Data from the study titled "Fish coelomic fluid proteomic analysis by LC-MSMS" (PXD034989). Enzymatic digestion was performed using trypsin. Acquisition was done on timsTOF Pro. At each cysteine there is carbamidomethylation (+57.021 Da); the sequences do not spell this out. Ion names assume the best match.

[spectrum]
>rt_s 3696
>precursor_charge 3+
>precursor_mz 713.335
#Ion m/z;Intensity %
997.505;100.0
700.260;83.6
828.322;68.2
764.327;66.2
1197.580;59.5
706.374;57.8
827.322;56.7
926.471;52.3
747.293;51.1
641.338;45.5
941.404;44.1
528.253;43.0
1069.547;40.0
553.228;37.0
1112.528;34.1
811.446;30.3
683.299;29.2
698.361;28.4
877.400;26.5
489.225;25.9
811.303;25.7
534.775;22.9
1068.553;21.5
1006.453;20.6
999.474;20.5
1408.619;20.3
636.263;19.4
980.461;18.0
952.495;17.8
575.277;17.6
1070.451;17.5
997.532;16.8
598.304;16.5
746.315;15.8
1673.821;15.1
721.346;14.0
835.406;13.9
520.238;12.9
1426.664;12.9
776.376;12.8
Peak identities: 997.505 [b(9)], 700.260 [y(6)], 828.322 [y(7)], 764.327 [y(7)-CH4SO], 1197.580 [b(11)], 926.471 [b(8)], 641.338 [b(5)], 941.404 [y(8)], 528.253 [b(4)], 553.228 [y(5)], 811.446 [b(7)], 698.361 [b(6)], 877.400 [y(8)-CH4SO], 811.303 [y(7)-NH3], 534.775 [b(10)++], 1068.553 [b(10)], 1006.453 [y(9)-CH4SO], 636.263 [y(6)-CH4SO], 1070.451 [y(9)]
Sequence: NYLHIGIDAAELQM(ox)GDSM(ox)K [0.99]
PTMs: oxidation on M14 and oxidation on M18
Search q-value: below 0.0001
Precursor neutral mass: 2136.983 Da